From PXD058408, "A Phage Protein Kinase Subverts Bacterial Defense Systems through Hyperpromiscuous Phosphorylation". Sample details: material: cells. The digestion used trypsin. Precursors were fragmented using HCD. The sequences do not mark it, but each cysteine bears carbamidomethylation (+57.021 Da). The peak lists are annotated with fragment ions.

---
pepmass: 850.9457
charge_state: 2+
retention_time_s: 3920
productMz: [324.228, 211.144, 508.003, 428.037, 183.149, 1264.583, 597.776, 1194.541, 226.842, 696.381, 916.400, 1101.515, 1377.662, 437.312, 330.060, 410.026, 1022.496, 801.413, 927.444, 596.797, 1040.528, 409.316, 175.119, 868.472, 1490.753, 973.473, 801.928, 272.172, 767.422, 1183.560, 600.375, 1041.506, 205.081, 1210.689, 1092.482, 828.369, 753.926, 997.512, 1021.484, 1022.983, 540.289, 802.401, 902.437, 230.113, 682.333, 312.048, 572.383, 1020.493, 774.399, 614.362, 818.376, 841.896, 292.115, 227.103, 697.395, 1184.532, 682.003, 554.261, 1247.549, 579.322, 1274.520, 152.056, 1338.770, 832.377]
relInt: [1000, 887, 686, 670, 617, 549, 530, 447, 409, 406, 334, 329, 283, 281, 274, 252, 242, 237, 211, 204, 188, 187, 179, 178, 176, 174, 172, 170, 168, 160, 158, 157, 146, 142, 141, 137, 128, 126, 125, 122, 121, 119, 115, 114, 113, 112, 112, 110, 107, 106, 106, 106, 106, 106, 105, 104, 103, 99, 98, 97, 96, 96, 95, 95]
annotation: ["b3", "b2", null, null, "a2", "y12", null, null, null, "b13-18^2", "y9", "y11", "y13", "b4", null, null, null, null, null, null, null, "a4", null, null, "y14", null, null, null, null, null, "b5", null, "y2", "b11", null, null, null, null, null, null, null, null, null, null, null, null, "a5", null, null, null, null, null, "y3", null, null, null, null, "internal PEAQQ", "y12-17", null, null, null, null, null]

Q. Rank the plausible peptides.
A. PLLIYGKPEAQQASGE (prob. 99%)

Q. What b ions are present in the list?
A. b2, b3, b4, b5 and b11.

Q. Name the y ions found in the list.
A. y2, y3, y9, y11, y12, y13 and y14.

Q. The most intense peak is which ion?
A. The signal at m/z 324.228 is annotated b3: the first 3 residues (PLL), charge 1+.